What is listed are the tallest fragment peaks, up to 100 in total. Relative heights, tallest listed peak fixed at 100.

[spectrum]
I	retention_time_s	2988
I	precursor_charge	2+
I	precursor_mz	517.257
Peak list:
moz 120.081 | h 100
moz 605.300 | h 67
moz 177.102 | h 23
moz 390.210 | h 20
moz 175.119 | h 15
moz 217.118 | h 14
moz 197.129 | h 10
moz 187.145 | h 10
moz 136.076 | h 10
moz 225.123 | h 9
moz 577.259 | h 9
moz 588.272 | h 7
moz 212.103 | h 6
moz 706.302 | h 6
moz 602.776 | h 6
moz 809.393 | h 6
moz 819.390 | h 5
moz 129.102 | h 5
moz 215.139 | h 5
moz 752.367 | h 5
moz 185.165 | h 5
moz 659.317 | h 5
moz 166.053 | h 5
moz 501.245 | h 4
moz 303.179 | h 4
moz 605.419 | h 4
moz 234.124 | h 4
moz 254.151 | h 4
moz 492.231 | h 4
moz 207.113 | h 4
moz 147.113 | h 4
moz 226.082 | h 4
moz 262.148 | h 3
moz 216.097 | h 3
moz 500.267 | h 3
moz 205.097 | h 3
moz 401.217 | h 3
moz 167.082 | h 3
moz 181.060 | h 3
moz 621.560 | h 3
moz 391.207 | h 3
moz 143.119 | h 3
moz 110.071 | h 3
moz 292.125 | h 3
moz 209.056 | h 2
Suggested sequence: (-17.03)-QLGFSQSQR
Confidence: 99%
Modified residues: cyclisation to pyroglutamate on the N-terminus; Theoretical neutral mass: 1032.4989 Da; Matched intensity: 67%; Source protein: Filaggrin (FLG, P20930); Residues: 4048-4056; Protein's organism: Homo sapiens; Order taken from the database: Q1-L2, S5-Q6
Fragment matches:
m/z 120.08: immonium F
m/z 605.30: y5
m/z 177.10: int GF-28
m/z 390.21: y3
m/z 175.12: y1
m/z 197.13: a2
m/z 225.12: b2
m/z 588.27: y5-17
m/z 809.39: y7
m/z 752.37: y6
m/z 501.25: y4-17
m/z 303.18: y2
m/z 254.15: a3
m/z 207.11: b2-18
m/z 216.10: int SQ
m/z 205.10: int GF

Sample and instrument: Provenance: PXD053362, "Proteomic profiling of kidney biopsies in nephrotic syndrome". Sample: Homo sapiens. Recorded for this sample: material: laser-microdissected kidney biopsy tissue (FFPE); clinical group: idiopathic nephrotic syndrome. Proteolytic enzyme: trypsin. Run on Orbitrap Exploris 480, fragmented with HCD.